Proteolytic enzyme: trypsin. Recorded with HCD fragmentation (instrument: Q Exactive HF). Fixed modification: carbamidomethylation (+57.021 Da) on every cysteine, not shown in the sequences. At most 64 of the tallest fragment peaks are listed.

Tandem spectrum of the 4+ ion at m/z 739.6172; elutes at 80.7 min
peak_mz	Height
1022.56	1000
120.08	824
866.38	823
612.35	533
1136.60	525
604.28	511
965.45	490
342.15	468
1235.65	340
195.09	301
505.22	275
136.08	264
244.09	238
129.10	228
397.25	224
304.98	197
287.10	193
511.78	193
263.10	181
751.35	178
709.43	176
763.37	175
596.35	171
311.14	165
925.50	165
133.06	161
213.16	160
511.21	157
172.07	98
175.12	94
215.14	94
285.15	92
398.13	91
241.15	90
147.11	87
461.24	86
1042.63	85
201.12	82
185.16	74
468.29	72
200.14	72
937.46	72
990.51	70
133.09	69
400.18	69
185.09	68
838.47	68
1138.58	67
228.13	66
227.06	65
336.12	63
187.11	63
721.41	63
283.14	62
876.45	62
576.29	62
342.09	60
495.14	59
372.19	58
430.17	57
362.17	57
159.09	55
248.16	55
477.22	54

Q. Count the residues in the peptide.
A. The peptide has 26 residues.

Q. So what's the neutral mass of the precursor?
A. Neutral mass = 4 × (m/z − 1.00728) = 2954.440 Da.

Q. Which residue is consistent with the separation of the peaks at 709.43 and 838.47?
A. The gap amounts to 129.04; the matching residue is glutamate (E) at residue mass 129.04.

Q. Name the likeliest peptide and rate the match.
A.
  GHFYVFDVLDQDGNIVNPSEIQAHLK | firm, 99%

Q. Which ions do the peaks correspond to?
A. 120.08 F immonium, 129.10 y1-H2O, 136.08 Y immonium, 147.11 y1, 172.07 int. GN, 185.09 int. PS, 185.16 int. VL-CO, 195.09 b2, 200.14 int. NI-CO, 213.16 int. VL, 228.13 int. NI, 244.09 int. DQ, 263.10 int. FD, 283.14 int. FY-CO, 285.15 int. GNI, 287.10 int. DGN, 311.14 int. FY, 342.15 b3, 362.17 int. VFD, 397.25 y3, 400.18 int. DGNI, 461.24 int. VFDV, 468.29 y4, 477.22 a4, 505.22 b4, 511.78 y9(2+), 576.29 a5, 596.35 y5, 604.28 b5, 709.43 y6, 751.35 b6, 838.47 y7, 866.38 b7, 925.50 y8, 937.46 a8, 965.45 b8, 1022.56 y9, 1136.60 y10

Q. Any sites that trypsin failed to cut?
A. Zero.